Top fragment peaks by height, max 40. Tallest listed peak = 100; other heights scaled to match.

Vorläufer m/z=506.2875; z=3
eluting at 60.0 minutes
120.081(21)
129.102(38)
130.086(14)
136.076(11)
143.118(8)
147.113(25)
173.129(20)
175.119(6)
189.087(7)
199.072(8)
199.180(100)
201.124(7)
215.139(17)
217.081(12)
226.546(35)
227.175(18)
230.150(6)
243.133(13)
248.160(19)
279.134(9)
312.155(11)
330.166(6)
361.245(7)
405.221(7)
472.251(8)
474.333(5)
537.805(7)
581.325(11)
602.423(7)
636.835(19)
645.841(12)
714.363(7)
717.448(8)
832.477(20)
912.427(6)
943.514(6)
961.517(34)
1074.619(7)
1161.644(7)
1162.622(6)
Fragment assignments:
m/z 147.113: y1 +K
m/z 248.160: y2 +T
m/z 361.245: y3 +L
m/z 474.333: y4 +L
m/z 602.423: y5 +K
m/z 717.448: y6 +D
m/z 832.477: y7 +D
m/z 961.517: y8 +E
m/z 537.805: y9++ +L
m/z 1161.644: y10 +S
m/z 581.325: y10++
m/z 645.841: y11++ +E
m/z 227.175: b2 +LI
m/z 129.102: y1-H2O
m/z 130.086: y1-NH3
m/z 230.150: y2-H2O
m/z 943.514: y8-H2O
m/z 472.251: y8-H2O++
m/z 636.835: y11-H2O++
m/z 199.180: a2
m/z 173.129: int. SL-CO
m/z 189.087: int. ES-CO
m/z 199.072: int. ES-H2O
m/z 201.124: int. SL
m/z 215.139: int. LT
m/z 217.081: int. ES
m/z 243.133: int. IE
m/z 312.155: int. IES-H2O
m/z 330.166: int. IES
Leading candidate: LIESLEDDKLLTK, probability 99%
PTMs: none
Molecular formula: C67H117N15O24
Precursor error: +0.7 ppm
Explained intensity: 80%
Backbone bonds with an ion: 11 of 12
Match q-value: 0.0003
Precursor neutral mass: 1515.841 Da
Termini: one end was not made by the enzyme

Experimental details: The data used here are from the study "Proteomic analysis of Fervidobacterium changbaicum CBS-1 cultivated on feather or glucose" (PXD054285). The sample was prepared from Fervidobacterium changbaicum. The sample: strain: CBS-1; genome: CP026721. Digested with trypsin. Acquisition was done on Orbitrap Exploris 480.